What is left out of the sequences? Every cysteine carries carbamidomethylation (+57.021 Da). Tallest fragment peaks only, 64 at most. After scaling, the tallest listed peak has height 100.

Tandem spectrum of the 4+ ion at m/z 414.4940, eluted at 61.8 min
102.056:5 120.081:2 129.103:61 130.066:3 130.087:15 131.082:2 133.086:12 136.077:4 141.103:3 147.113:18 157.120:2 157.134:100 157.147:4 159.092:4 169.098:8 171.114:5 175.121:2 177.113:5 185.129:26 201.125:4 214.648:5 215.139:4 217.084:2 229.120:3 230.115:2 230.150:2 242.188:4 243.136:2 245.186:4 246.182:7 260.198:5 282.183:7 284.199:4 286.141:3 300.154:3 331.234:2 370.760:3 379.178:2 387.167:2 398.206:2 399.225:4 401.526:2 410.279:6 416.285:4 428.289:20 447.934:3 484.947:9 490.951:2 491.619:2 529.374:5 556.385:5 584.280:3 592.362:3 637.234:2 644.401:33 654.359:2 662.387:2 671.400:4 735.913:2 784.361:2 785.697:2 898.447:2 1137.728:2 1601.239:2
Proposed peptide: AIEGTKWEALKPALK, 99%
Calculated mass: 1653.9454 Da; Mass error: +0.9 ppm; Cleavages seen: 9 of 14; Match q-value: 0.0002; Observed mass: 1653.947 Da
Assigned peaks:
102.056 5 E immonium
120.081 2 n/a
129.103 61 y1-H2O
130.066 3 n/a
130.087 15 y1-NH3
131.082 2 n/a
133.086 12 n/a
136.077 4 n/a
141.103 3 int(PA-CO)
147.113 18 y1
157.120 2 n/a
157.134 100 a2
157.147 4 n/a
159.092 4 W immonium
169.098 8 int(PA)
171.114 5 n/a
175.121 2 n/a
177.113 5 n/a
185.129 26 b2
201.125 4 n/a
214.648 5 y4++
215.139 4 int(IE-CO)
217.084 2 n/a
229.120 3 n/a
230.115 2 n/a
230.150 2 int(TK)
242.188 4 y2-H2O
243.136 2 int(IE)
245.186 4 n/a
246.182 7 n/a
260.198 5 y2
282.183 7 int(PAL)
284.199 4 n/a
286.141 3 n/a
300.154 3 int(IEG)
331.234 2 y3
370.760 3 y7++
379.178 2 n/a
387.167 2 int(WEA)
398.206 2 n/a
399.225 4 n/a
401.526 2 n/a
410.279 6 y4-H2O
416.285 4 n/a
428.289 20 y4
447.934 3 y12+++
484.947 9 n/a
490.951 2 y13+++
491.619 2 n/a
529.374 5 n/a
556.385 5 y5
584.280 3 n/a
592.362 3 y10++
637.234 2 n/a
644.401 33 n/a
654.359 2 b12-NH3++
662.387 2 y12-H2O++
671.400 4 y12++
735.913 2 y13++
784.361 2 n/a
785.697 2 n/a
898.447 2 b8-NH3
1137.728 2 n/a
1601.239 2 n/a

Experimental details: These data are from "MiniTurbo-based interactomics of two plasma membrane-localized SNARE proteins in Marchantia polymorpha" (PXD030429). Source organism: Marchantia polymorpha. Proteins were cut into peptides with trypsin. Instrument and fragmentation method: Q Exactive, HCD.